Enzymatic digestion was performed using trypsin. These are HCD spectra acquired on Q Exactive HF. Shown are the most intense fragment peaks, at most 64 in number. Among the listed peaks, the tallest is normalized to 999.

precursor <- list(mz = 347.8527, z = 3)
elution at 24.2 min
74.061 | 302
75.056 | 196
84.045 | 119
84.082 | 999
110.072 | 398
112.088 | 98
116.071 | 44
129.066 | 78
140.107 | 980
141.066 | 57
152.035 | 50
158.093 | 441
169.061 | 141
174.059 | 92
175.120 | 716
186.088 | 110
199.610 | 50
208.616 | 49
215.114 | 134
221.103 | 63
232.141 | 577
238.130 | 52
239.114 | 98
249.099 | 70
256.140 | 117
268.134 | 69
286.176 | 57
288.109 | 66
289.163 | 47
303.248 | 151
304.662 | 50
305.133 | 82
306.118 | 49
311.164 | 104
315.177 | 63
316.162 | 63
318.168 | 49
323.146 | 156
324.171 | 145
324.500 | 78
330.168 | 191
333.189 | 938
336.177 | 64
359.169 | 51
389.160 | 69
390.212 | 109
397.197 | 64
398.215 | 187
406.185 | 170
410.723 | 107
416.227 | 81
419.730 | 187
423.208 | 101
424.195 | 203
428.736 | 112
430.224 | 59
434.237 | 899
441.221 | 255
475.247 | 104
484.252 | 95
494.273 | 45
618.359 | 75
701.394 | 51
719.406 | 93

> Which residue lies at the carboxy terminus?
R (arginine).

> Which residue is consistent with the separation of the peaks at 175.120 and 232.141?
Gap 57.021: glycine (G), residue mass 57.021.

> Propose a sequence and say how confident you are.
1. GQHTK(+56.03)TTGR (prob. 0.90)

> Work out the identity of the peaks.
- 74.061: imm(T)
- 84.045: imm(Q-NH3)
- 110.072: imm(H)
- 112.088: imm(R-NH3)
- 158.093: a2+
- 169.061: b2-NH3+
- 175.120: y1+
- 186.088: b2+
- 208.616: y4-H2O++
- 215.114: y2-NH3+
- 221.103: int(HT-H2O)
- 232.141: y2+
- 239.114: int(HT)
- 286.176: int(TK(+56.03))
- 304.662: b5++
- 305.133: b3-H2O+
- 306.118: b3-NH3+
- 315.177: y3-H2O+
- 316.162: y3-NH3+
- 323.146: b3+
- 333.189: y3+
- 397.197: b7-NH3++
- 406.185: b4-H2O+
- 416.227: y4-H2O+
- 419.730: y7-H2O++
- 424.195: b4+
- 428.736: y7++
- 434.237: y4+
- 484.252: y8-NH3++
- 618.359: y5+
- 701.394: y6-H2O+
- 719.406: y6+

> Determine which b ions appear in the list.
b2, b3, b4 and b5.

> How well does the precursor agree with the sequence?
The error is 0.0 ppm relative to the theoretical m/z of 347.8527.

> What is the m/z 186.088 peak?
The ion at m/z 186.088 is b2+, corresponding to the first 2 residues (GQ), charge 1+.